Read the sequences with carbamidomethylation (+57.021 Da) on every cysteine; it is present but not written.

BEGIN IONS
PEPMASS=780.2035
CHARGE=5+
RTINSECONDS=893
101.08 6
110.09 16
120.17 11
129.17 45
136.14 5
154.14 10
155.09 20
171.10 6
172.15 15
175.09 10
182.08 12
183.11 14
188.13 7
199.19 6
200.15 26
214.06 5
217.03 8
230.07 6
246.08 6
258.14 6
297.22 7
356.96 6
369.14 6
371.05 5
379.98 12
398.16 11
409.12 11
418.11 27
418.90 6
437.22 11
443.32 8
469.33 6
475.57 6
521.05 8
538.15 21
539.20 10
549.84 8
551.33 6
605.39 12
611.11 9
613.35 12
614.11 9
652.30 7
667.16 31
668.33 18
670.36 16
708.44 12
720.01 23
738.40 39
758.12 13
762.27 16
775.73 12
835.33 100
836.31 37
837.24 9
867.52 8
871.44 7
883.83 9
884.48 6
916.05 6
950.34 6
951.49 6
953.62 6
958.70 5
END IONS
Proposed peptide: QANTGLFNLRQIVLAKVDQALHTQTDADPAEEYAR - 0.90
Chemical formula: C169H270N50O56
Precursor mass error: -0.1 ppm
Neutral mass: 3895.981 Da
Residues the ladder does not order: Q1-A2, N3-K16, V17-A27
Peak assignments: y1+ +R (175.09), y2+ +A (246.08), y3+ +Y (409.12), y4+ +E (538.15), y5+ +E (667.16), y6+ +A (738.40), y7+ +P (835.33), y7++ (418.11), y8+ +D (950.34), b2+ +QA (200.15), b16++ (884.48), b2-H2O+ (182.08), b4-NH3+ (398.16), a1+ (101.08), a2+ (172.15), immonium H (110.09), immonium F (120.17), immonium Y (136.14), y7+ M+1 (836.31)

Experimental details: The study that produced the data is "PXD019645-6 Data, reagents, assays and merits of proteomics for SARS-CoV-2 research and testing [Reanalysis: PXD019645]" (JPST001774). enzyme=trypsin. The measurements were made on Orbitrap Fusion Lumos. MS2 resolution: low (0.5 m/z tolerance).